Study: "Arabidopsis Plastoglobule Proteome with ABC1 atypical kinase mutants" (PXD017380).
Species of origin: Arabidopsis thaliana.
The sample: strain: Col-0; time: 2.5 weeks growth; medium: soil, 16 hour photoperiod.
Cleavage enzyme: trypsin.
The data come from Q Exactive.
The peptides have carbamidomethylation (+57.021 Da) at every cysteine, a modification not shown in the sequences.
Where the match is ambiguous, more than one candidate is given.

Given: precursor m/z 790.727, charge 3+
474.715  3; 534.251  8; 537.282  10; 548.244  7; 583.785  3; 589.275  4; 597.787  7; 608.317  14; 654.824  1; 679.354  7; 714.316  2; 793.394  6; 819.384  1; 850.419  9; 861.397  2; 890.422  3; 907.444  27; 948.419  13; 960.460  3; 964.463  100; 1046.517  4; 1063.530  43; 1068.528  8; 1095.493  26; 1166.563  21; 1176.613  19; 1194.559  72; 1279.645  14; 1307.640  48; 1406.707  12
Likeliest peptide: SFANENREFVIVGGGNAAGYAAR, probability 99%
Modified residues: none; Molecular formula: C103H156N32O33; Measured neutral mass: 2369.159 Da; Termini: one end was not made by the enzyme
Annotated peaks: 474.715 b8^2, 537.282 y5, 548.244 b9^2, 589.275 b10-NH3^2, 597.787 b10^2, 608.317 y6, 679.354 y7, 793.394 y8, 819.384 b7, 850.419 y9, 890.422 y10-NH3, 907.444 y10, 948.419 b8, 964.463 y11, 1046.517 y12-NH3, 1063.530 y12, 1068.528 y21^2, 1095.493 b9, 1166.563 a10, 1176.613 y13, 1194.559 b10, 1279.645 a11, 1307.640 b11, 1406.707 b12